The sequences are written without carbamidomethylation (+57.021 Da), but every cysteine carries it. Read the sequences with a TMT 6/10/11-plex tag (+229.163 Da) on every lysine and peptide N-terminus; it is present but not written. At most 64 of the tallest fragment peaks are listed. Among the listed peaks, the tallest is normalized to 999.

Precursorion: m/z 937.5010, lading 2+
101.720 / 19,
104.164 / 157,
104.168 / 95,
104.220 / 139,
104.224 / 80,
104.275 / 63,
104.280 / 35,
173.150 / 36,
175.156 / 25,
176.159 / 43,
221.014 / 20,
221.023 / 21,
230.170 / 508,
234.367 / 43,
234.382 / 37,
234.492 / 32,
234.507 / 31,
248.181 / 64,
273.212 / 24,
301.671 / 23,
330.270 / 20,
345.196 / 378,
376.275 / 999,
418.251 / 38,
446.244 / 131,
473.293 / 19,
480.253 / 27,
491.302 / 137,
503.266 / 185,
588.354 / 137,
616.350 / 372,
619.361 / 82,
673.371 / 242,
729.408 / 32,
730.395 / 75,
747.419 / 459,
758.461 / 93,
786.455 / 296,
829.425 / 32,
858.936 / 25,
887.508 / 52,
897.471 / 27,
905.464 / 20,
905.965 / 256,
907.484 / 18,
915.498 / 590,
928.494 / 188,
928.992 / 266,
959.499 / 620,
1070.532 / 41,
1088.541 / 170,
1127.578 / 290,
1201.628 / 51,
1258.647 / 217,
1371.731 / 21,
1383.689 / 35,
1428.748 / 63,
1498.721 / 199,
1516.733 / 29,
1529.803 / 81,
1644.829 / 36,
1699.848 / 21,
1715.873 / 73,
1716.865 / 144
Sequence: DTGIGIEPDQQDK
Probability correct: 0.99
Modifications: only the fixed ones; Chemical formula: C74[13C]8H134N18[15N]2O29; Calculated monoisotopic mass: 1872.9835 Da; Matched intensity: 81%; Cleavages seen: 11 of 12; From protein: Sensory/regulatory protein RpfC (DQK91_20235, A0A6P1ZCD9); Location: 316-328; Organism: Oceanidesulfovibrio marinus; Residues the ladder does not order: P8-D9
Annotation:
intact tag	230.170
b1	345.196
y1	376.275
a2	418.251
b2	446.244
y2-H2O	473.293
y6++	480.253
y2	491.302
b3	503.266
a4	588.354
b4	616.350
y3	619.361
b5	673.371
y4-H2O	729.408
y4-NH3	730.395
y4	747.419
a6	758.461
b6	786.455
a7	887.508
b7	915.498
p-H2O++	928.494
p-NH3++	928.992
y6	959.499
y7-H2O	1070.532
y7	1088.541
b9	1127.578
y8	1201.628
y9	1258.647
y10	1371.731
b11	1383.689
y11	1428.748
b12	1498.721
y12	1529.803

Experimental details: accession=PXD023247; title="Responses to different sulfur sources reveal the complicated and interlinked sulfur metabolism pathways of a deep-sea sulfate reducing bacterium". The sample analysed here came from Oceanidesulfovibrio marinus. The proteins had been digested by trypsin. Fragment spectra were generated by HCD and measured on Q Exactive Plus.